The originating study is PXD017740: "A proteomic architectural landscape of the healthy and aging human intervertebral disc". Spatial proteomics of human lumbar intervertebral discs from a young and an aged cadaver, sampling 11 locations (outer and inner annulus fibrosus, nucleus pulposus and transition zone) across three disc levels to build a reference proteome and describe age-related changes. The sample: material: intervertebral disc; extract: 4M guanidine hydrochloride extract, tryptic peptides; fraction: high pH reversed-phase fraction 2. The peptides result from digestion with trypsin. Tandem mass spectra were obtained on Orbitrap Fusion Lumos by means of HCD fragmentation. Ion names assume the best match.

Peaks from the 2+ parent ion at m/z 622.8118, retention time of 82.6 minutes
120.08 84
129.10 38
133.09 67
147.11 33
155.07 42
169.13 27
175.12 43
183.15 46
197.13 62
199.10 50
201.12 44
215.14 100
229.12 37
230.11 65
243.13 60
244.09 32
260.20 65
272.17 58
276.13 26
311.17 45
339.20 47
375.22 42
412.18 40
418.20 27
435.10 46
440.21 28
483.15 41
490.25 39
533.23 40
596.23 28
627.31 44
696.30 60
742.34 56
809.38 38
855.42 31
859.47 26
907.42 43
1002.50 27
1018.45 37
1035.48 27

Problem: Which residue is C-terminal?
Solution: That is lysine (K).

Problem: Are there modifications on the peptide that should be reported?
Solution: Yes. To report: deamidation on N7.

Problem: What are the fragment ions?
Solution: y1 147.11 | y2 260.20 | y3 375.22 | y4 490.25 | y5 627.31 | y6 742.34 | y7 855.42 | y8 1002.50 | b2 243.13 | y1-H2O 129.10 | a2 215.14 | internal DHN(+0.98)D 483.15 | imm(F) 120.08

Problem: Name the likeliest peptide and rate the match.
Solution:
1. ELFLDHN(+0.98)DLK - 99%

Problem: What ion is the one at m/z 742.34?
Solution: The identity of the m/z 742.34 peak is y6: the last 6 residues (DHNDLK), charge 1+.

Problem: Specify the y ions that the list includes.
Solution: y1, y2, y3, y4, y5, y6, y7 and y8.

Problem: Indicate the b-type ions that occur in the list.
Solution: b2.

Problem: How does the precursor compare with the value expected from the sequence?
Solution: The calculated m/z comes out at 622.8115, for an error of +0.5 ppm.